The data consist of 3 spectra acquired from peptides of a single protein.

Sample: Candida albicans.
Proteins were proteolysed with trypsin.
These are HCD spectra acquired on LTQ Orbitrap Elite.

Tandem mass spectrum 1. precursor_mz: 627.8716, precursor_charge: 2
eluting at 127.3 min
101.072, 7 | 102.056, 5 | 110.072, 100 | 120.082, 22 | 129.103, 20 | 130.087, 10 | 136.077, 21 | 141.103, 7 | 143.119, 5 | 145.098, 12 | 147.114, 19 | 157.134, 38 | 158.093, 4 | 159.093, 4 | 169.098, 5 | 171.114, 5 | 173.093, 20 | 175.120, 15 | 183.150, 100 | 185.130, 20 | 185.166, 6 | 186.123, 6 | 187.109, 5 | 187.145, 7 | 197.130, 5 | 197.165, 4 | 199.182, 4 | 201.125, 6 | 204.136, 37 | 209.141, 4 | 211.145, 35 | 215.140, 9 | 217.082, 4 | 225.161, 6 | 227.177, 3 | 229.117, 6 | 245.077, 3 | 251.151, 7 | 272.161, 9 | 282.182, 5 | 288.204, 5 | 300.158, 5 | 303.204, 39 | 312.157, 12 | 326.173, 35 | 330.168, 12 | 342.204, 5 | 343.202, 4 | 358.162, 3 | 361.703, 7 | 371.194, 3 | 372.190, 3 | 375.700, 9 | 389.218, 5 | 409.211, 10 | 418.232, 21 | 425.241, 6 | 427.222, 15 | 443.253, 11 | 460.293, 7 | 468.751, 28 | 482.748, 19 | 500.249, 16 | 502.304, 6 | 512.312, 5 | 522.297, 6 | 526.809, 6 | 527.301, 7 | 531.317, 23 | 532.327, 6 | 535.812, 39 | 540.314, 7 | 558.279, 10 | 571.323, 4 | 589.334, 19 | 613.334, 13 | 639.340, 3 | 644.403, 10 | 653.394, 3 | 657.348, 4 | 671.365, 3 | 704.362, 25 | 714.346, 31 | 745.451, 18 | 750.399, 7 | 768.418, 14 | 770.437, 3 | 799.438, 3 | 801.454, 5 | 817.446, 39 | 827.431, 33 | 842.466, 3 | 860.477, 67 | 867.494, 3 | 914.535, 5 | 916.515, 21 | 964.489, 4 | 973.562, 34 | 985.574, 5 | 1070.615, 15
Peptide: LAPLDTILDVGK 99%
Fragment assignments:
* 147.11 = y1
* 204.14 = y2
* 303.20 = y3
* 418.23 = y4
* 531.32 = y5
* 644.40 = y6
* 745.45 = y7
* 860.48 = y8
* 973.56 = y9
* 1070.62 = y10
* 535.81 = y10^2
* 185.13 = b2
* 282.18 = b3
* 129.10 = y1-18
* 130.09 = y1-17
* 186.12 = y2-18
* 187.11 = y2-17
* 842.47 = y8-18
* 526.81 = y10-18^2
* 527.30 = y10-17^2
* 157.13 = a2
* 312.16 = int(LDT-18)
* 326.17 = int(PLD)
* 330.17 = int(LDT)
* 342.20 = int(ILD)
* 427.22 = int(PLDT)
* 443.25 = int(LDTI)
* 653.39 = int(PLDTIL)
Another precursor seems to contribute: VDLRDDLHVLDELTAR (3+), giving y1 175.12, y4 460.29, y5 589.33, y6 704.36, b6 714.35, y7 817.45, b7 827.43, y8 916.52, b8 964.49

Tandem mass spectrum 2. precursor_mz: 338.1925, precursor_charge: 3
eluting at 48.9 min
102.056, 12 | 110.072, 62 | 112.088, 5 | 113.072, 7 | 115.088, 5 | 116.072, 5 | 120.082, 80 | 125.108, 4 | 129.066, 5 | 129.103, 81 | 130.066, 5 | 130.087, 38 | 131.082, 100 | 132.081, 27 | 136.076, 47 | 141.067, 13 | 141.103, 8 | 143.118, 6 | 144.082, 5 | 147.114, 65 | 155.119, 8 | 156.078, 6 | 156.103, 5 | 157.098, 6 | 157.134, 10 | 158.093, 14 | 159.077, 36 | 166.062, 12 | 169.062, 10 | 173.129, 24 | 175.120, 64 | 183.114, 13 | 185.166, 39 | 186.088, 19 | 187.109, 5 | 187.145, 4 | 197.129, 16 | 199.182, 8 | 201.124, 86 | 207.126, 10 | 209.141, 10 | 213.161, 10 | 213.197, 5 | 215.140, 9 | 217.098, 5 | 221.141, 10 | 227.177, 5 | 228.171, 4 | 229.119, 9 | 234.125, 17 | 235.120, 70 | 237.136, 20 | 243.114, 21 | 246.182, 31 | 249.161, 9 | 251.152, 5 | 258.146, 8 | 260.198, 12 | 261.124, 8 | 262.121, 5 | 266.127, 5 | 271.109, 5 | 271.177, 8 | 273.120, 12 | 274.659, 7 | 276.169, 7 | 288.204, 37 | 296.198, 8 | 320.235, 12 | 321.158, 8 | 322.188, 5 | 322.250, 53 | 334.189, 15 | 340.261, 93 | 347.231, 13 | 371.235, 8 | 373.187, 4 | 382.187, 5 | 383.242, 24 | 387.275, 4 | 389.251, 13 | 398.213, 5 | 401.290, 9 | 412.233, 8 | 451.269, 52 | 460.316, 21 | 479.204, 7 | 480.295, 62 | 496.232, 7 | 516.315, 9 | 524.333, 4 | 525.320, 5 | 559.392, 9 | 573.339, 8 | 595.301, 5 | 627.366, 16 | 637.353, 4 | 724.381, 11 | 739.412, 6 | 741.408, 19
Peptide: LSANFPHVK 99%
Fragment assignments:
* 147.11 = y1
* 246.18 = y2
* 383.24 = y3
* 480.30 = y4
* 627.37 = y5
* 741.41 = y6
* 201.12 = b2
* 129.10 = y1-18
* 130.09 = y1-17
* 228.17 = y2-18
* 724.38 = y6-17
* 398.21 = y7-17^2
* 183.11 = b2-18
* 173.13 = a2
* 273.12 = int(SAN)
* 334.19 = int(PHV)
* 382.19 = int(FPH)
* 496.23 = int(NFPH)
* 110.07 = H immonium
* 120.08 = F immonium

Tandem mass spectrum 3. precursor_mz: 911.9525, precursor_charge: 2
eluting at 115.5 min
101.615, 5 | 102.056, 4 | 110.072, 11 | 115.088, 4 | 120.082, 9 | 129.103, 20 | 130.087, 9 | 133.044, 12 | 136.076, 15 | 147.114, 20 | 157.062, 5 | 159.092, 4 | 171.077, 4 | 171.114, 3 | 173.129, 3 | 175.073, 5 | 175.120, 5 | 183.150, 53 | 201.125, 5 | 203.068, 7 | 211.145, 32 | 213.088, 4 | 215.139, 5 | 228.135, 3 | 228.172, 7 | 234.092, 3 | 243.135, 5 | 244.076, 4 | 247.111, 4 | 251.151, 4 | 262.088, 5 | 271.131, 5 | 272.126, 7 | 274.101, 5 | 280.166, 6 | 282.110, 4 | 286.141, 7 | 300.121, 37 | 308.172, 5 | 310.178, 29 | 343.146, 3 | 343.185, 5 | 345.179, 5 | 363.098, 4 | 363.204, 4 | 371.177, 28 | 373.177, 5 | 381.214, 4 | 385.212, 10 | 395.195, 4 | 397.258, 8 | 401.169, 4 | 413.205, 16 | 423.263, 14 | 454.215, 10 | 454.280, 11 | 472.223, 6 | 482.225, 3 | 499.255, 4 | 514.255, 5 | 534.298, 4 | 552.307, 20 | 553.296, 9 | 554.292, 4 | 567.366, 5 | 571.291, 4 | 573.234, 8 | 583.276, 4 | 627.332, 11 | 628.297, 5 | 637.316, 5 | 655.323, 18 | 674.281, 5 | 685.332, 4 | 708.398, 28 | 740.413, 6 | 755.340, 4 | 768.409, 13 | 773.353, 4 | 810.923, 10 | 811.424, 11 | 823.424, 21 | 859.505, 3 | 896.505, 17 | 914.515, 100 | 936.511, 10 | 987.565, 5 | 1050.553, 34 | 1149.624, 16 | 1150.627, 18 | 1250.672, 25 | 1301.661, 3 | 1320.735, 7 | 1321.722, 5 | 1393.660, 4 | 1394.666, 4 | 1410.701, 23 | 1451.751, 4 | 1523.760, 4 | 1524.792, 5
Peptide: SDPLC(cam)TVNLDGVEIYK 99%
Fragment assignments:
* 147.11 = y1
* 310.18 = y2
* 423.26 = y3
* 552.31 = y4
* 708.40 = y6
* 823.42 = y7
* 936.51 = y8
* 1050.55 = y9
* 1149.62 = y10
* 1250.67 = y11
* 1410.70 = y12
* 810.92 = y14^2
* 203.07 = b2
* 300.12 = b3
* 413.21 = b4
* 573.23 = b5
* 674.28 = b6
* 773.35 = b7
* 129.10 = y1-18
* 130.09 = y1-17
* 534.30 = y4-18
* 282.11 = b3-18
* 395.20 = b4-18
* 755.34 = b7-18
* 175.07 = a2
* 272.13 = a3
* 385.21 = a4
* 286.14 = int(LDG)
* 371.18 = int(PLC(cam))
* 401.17 = int(DGVE)
* 472.22 = int(PLC(cam)T)
* 571.29 = int(PLC(cam)TV)
* 102.06 = E immonium
* 133.04 = C(cam) immonium
* 136.08 = Y immonium
* 811.42 = y14^2 iso1
* 1150.63 = y10 iso1

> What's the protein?
Uncharacterized protein (TCB3, A0A1D8PCX0).

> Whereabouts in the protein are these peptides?
LSANFPHVK (316-324), LAPLDTILDVGK (1005-1016), SDPLCTVNLDGVEIYK (1036-1051).

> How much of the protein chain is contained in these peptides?
37 of 1417 residues, which is 3%.